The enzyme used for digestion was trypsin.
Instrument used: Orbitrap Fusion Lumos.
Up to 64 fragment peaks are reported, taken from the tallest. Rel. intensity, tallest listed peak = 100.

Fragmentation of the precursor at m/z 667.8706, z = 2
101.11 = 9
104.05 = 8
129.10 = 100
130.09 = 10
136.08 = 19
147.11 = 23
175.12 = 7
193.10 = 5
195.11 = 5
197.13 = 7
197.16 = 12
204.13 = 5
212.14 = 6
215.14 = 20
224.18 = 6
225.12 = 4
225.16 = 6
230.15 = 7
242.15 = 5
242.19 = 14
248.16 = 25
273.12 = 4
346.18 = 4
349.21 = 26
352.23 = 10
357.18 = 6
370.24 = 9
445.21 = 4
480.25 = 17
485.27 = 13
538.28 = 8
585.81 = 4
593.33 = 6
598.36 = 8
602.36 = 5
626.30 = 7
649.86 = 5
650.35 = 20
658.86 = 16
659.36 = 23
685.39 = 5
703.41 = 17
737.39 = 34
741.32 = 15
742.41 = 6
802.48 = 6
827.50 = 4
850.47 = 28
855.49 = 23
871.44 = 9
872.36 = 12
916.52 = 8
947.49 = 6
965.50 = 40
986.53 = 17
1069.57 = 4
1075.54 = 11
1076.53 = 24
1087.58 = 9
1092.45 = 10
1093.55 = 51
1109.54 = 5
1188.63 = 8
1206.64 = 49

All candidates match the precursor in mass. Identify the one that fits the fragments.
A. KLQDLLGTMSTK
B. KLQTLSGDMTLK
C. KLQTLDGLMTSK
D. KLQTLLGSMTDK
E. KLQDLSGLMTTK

KLQDLSGLMTTK (E). b and y ions that find a matching peak: 13 for A, 9 for B, 7 for C, 7 for D and 21 for E.

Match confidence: 99%
Peak assignments: y(1) at 147.11; y(2) at 248.16; y(3) at 349.21; y(4) at 480.25; y(5) at 593.33; y(6) at 650.35; y(7) at 737.39; y(8) at 850.47; y(9) at 965.50; y(10) at 1093.55; y(11) at 1206.64; b(2) at 242.19; b(3) at 370.24; b(4) at 485.27; b(5) at 598.36; b(6) at 685.39; b(7) at 742.41; b(8) at 855.49; b(9) at 986.53; b(10) at 1087.58; b(11) at 1188.63; y(1)-H2O at 129.10; y(1)-NH3 at 130.09; y(2)-H2O at 230.15; y(9)-H2O at 947.49; y(10)-H2O at 1075.54; y(10)-NH3 at 1076.53; y(10)-H2O²⁺ at 538.28; b(2)-H2O at 224.18; b(2)-NH3 at 225.16; b(3)-H2O at 352.23; b(10)-H2O at 1069.57; b(11)-H2O²⁺ at 585.81; a(1) at 101.11; a(8) at 827.50; parent-H2O²⁺ at 658.86; parent-NH3²⁺ at 659.36; int. LQ at 242.15; int. LQD at 357.18; Imm-M at 104.05